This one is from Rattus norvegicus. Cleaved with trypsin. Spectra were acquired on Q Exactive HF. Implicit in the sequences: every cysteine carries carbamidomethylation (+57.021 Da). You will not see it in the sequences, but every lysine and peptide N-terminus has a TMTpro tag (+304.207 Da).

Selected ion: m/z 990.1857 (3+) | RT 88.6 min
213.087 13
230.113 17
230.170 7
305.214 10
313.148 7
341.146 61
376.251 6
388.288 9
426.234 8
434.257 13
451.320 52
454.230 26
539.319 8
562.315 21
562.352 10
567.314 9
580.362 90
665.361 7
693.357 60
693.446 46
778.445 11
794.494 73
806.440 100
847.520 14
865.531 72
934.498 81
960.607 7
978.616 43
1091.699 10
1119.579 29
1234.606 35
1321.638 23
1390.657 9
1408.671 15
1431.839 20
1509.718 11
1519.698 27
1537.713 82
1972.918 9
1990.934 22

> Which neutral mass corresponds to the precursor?
2967.535 Da, i.e. (m/z − 1.00728) × 3.

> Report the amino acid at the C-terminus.
The residue is lysine (K).

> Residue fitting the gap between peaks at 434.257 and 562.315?
That is a gap of 128.058, so it matches glutamine (Q) (residue mass 128.059).

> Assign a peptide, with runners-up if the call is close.
EQMIQGQDSSEPDQLLATLEK (prob. 99%)

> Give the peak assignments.
- 213.087: internal PD
- 305.214: intact tag
- 341.146: internal PDQ
- 434.257: b1
- 451.320: y1
- 454.230: internal PDQL
- 562.315: b2
- 562.352: y2-H2O
- 567.314: internal PDQLL
- 580.362: y2
- 665.361: a3
- 693.357: b3
- 693.446: y3
- 778.445: a4
- 794.494: y4
- 806.440: b4
- 847.520: y5-H2O
- 865.531: y5
- 934.498: b5
- 960.607: y6-H2O
- 978.616: y6
- 1091.699: y7
- 1119.579: b7
- 1234.606: b8
- 1321.638: b9
- 1390.657: b10-H2O
- 1408.671: b10
- 1431.839: y10
- 1509.718: a11
- 1519.698: b11-H2O
- 1537.713: b11
- 1972.918: b15-H2O
- 1990.934: b15

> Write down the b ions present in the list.
b1, b2, b3, b4, b5, b7, b8, b9, b10, b11 and b15.

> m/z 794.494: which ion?
Ion: y4. m/z: 794.494. Corresponds to the last 4 residues (TLEK), charge 1+.

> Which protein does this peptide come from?
Protein phosphatase 6, regulatory subunit 1 (Ppp6r1, A0ABK0LTU6), residues 251 to 271.

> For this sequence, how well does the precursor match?
The expected m/z is 990.1858, making the error -0.1 ppm.